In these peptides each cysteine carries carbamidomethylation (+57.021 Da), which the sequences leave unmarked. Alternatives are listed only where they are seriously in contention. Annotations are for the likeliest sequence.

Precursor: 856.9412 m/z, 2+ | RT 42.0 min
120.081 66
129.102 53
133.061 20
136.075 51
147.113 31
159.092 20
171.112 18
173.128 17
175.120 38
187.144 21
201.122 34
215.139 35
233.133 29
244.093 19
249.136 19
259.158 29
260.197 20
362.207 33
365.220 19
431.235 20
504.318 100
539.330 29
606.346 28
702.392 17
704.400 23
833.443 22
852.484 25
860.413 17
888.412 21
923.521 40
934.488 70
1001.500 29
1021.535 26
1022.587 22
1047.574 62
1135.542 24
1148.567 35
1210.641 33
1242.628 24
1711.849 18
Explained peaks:
m/z 504.318: y4
m/z 934.488: y8
m/z 120.081: F immonium
m/z 1047.574: y9
m/z 129.102: y1-H2O
m/z 136.075: Y immonium
m/z 215.139: internal LT
m/z 201.122: b2
m/z 1210.641: y10
m/z 147.113: y1
m/z 704.400: y6
m/z 833.443: y7
m/z 187.144: internal LT-CO
m/z 260.197: y2
m/z 173.128: a2
Putative peptide: LSSNTYLTEAEPFLK, probability 99%
Modified residues: none
Calculated mass: 1711.8669 Da
Precursor mass error: +0.6 ppm
Backbone bonds with an ion: 9 of 14
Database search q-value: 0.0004
Protein match: tRNA ligase phosphodiesterase domain-containing protein (LOC112278260, A0A7I4CXU8)
Residues: 683-697
Measured neutral mass: 1711.868 Da
Residues the ladder does not order: L1-S2, S3-T5, A10-E11, P12-F13

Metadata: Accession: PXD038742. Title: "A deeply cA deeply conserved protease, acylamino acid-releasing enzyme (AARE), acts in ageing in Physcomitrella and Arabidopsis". The study examines the role of acylamino acid-releasing enzymes (AARE), proteases acting on oxidized proteins, in plant ageing in the moss Physcomitrella and in Arabidopsis. Proteomics here covers immunoprecipitations of Citrine-tagged PpAARE isoforms from Physcomitrella protonema to identify the tagged protein and its interaction partners, including other AARE isoforms. Sample conditions: organism: Physcomitrella patens. The proteins were cleaved with trypsin. Tandem mass spectra were obtained on Q Exactive.